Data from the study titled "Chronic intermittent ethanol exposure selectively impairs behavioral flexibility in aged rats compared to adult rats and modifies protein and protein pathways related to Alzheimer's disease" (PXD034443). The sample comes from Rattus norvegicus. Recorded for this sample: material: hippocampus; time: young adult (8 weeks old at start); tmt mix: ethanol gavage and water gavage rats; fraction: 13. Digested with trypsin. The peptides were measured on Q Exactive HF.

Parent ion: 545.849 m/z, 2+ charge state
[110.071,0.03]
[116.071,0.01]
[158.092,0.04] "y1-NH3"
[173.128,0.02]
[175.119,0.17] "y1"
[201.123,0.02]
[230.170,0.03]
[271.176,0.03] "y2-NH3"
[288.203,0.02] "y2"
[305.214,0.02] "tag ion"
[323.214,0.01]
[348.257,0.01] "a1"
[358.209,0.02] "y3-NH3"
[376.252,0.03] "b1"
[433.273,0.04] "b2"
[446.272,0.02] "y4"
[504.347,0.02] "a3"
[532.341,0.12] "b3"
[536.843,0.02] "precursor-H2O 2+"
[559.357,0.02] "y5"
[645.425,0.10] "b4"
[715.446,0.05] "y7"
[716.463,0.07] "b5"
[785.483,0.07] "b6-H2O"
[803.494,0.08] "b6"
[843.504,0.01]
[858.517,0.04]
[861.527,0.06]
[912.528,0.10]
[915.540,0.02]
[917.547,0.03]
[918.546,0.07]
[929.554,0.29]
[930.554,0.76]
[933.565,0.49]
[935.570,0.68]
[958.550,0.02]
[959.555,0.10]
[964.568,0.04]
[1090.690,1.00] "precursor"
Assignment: [TMTpro]-AGVLASLR
Confidence: 99%
Close rivals: -
Elemental formula: C42[13C]7H88N12[15N]2O13
Share of listed intensity explained: 41%
Cleavages seen: 7 of 7
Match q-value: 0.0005
Observed mass: 1089.683 Da
Stretches of unproven order: none